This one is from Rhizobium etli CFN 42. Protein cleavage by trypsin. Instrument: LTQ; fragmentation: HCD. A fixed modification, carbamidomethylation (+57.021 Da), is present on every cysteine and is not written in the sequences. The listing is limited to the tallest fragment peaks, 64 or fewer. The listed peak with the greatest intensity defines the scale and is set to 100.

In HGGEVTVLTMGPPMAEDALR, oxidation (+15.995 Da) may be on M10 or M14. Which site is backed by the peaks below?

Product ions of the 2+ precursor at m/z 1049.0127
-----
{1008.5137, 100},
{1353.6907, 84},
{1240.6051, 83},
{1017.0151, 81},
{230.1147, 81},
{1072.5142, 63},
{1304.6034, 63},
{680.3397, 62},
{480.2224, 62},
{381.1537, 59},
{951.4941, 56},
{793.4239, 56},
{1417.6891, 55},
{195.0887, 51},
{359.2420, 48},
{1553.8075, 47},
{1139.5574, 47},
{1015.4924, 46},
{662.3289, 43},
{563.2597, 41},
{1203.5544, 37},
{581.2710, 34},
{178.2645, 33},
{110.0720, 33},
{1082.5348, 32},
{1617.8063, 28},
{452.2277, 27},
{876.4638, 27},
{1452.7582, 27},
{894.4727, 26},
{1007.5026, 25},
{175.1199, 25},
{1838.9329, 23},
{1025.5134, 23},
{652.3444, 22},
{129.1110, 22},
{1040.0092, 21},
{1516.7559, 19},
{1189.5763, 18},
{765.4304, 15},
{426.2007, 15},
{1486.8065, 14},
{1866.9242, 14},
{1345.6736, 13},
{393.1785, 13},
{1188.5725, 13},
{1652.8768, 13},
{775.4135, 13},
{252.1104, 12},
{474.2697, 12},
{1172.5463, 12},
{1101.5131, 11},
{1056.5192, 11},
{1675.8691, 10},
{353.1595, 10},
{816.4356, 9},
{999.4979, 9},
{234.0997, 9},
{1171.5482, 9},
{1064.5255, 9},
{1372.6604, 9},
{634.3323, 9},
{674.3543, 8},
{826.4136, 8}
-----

Looking at y9 at 1015.4924, y10 at 1072.5142 and b11 at 1082.5348, the match is with M14, not with M10. The position is M14, as in HGGEVTVLTMGPPM[Oxidation]AEDALR.

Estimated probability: 0.99
Identified fragments:
immonium H: 110.0720
y1: 175.1199
b2: 195.0887
b3-H2O: 234.0997
b3: 252.1104
a4: 353.1595
y3: 359.2420
b4: 381.1537
a5: 452.2277
y4: 474.2697
b5: 480.2224
b6-H2O: 563.2597
b6: 581.2710
a7: 652.3444
b7-H2O: 662.3289
y6: 674.3543
b7: 680.3397
a8: 765.4304
b8-H2O: 775.4135
b8: 793.4239
b9-H2O: 876.4638
b9: 894.4727
y9-CH4SO: 951.4941
b10-H2O: 1007.5026
y10-CH4SO: 1008.5137
y9: 1015.4924
precursor-CH4SO++: 1017.0151
b10: 1025.5134
precursor-H2O++: 1040.0092
b11-H2O: 1064.5255
y10: 1072.5142
b11: 1082.5348
y11-CH4SO: 1139.5574
y11: 1203.5544
y12-CH4SO: 1240.6051
y12: 1304.6034
y13-CH4SO: 1353.6907
y13: 1417.6891
y14-CH4SO: 1452.7582
y14: 1516.7559
y15-CH4SO: 1553.8075
y15: 1617.8063
y16-CH4SO: 1652.8768
y18-CH4SO: 1838.9329